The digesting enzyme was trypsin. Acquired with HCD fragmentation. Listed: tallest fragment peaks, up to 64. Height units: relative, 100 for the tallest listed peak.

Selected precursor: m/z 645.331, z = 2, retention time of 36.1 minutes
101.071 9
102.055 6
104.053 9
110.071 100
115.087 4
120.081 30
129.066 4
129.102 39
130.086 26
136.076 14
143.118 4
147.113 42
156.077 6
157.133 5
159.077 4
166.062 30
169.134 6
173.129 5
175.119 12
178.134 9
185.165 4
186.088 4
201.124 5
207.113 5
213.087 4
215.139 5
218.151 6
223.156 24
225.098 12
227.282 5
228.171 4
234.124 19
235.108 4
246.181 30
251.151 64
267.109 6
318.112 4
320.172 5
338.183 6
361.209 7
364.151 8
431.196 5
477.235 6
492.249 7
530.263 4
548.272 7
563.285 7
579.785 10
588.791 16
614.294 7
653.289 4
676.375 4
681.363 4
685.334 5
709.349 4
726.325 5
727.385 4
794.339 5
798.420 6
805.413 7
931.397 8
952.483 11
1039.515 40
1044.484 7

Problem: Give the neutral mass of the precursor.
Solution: By the relation M = (m/z − 1.00728) × 2, M is 1288.647 Da.

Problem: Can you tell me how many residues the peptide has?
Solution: It contains 11 residues.

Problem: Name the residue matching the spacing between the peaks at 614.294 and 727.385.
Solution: Observed difference: 113.091. Matching residue: leucine or isoleucine (L/I). Residue mass: 113.084.

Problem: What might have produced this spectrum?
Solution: LHSFELAMDVK 99%

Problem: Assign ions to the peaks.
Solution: y1+ at 147.113, y2+ at 246.181, y3+ at 361.209, y4+ at 492.249, y5+ at 563.285, y6+ at 676.375, y7+ at 805.413, y8+ at 952.483, y9+ at 1039.515, y10++ at 588.791, b2+ at 251.151, b3+ at 338.183, b5+ at 614.294, b6+ at 727.385, b7+ at 798.420, b9+ at 1044.484, y1-H2O+ at 129.102, y1-NH3+ at 130.086, y2-H2O+ at 228.171, y10-H2O++ at 579.785, b3-H2O+ at 320.172, a2+ at 223.156, internal SF-CO at 207.113, internal HS at 225.098, internal SF at 235.108, internal AMD at 318.112, internal SFE at 364.151, internal LAMD at 431.196, internal SFEL at 477.235, Imm-E at 102.055, Imm-M at 104.053, Imm-H at 110.071, Imm-F at 120.081

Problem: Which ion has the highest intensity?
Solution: m/z 110.071 is identified as Imm-H, representing the immonium ion of histidine.